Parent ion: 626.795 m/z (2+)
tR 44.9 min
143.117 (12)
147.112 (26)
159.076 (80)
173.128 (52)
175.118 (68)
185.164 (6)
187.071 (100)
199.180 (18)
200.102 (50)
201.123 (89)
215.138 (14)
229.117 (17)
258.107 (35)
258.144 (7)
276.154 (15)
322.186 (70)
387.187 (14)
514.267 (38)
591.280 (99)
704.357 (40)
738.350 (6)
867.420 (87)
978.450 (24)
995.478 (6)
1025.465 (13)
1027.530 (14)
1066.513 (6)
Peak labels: 187.071 is b2+; 591.280 is y4+; 867.420 is y6+; 159.076 is a2+; 200.102 is int. AQ; 704.357 is y5+; 258.107 is b3+; 147.112 is y1+; 978.450 is y7-NH3+; 276.154 is y2+; 387.187 is y3-H2O+; 258.144 is y2-H2O+; 1066.513 is y8+; 995.478 is y7+
Call: DAAQYLWEEK - 0.99
PTMs: none
Calculated monoisotopic mass: 1251.5772 Da
Bond coverage: 7 of 9
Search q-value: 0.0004
Neutral mass: 1251.575 Da

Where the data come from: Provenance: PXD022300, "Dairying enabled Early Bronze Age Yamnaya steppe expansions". Proteins were subjected to digestion with trypsin. Mass spectrometer: Q Exactive HF.